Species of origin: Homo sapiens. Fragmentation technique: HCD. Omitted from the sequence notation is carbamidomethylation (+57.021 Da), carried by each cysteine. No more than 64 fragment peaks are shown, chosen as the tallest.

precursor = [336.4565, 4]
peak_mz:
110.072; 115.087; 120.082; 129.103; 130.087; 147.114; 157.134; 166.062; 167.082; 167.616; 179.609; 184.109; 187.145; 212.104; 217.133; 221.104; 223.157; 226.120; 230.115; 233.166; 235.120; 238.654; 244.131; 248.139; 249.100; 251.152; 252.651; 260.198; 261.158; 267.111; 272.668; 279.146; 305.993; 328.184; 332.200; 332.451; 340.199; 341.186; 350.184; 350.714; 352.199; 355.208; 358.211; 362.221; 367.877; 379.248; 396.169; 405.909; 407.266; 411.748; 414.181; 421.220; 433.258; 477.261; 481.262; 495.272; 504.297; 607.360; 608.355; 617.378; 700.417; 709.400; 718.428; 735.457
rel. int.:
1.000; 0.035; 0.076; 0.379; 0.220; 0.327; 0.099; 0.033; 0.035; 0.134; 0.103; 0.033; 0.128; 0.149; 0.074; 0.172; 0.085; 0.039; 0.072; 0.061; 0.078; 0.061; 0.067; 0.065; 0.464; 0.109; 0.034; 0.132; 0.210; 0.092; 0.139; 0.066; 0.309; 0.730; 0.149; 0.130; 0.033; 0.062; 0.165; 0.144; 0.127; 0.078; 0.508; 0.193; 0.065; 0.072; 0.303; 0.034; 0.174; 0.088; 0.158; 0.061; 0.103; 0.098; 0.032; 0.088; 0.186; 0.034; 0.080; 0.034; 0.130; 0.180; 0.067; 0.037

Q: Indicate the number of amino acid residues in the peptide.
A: 12 amino acid residues.

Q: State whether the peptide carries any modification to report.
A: No, nothing to report.

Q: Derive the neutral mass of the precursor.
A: Take the m/z, subtract 1.00728, multiply what remains by 4, and you get 1341.797 Da.

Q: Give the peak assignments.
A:
- 110.072: imm. H
- 129.103: y1-H2O
- 130.087: y1-NH3
- 147.114: y1
- 179.609: y3^2+
- 184.109: int. PN-CO
- 212.104: int. PN
- 217.133: b4-NH3^2+
- 223.157: int. IH-CO
- 235.120: int. HP
- 244.131: y2-NH3
- 248.139: y4^2+
- 251.152: int. IH
- 252.651: b5-NH3^2+
- 261.158: y2
- 332.200: prec-NH3^4+
- 332.451: prec-NH3^4+ isotope
- 340.199: y3-H2O
- 341.186: y3-NH3
- 352.199: int. TLH
- 355.208: y6^2+
- 358.211: y3
- 362.221: b3-NH3
- 367.877: y10^3+
- 379.248: b3
- 411.748: y7^2+
- 433.258: b4-NH3
- 477.261: y4-H2O
- 495.272: y4
- 504.297: b5-NH3
- 608.355: y5
- 617.378: b6-NH3
- 709.400: y6
- 718.428: b7-NH3
- 735.457: b7

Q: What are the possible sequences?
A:
1. KIHAAITLHPNK | 99%

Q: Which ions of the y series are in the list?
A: y1, y2, y3, y4, y5, y6, y7 and y10.

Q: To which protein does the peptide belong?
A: Chondroitin sulfate synthase 3 (CHSY3, Q70JA7), residues 386 to 397.

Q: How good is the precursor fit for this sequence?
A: Against the calculated m/z of 336.4543, the error is +6.5 ppm.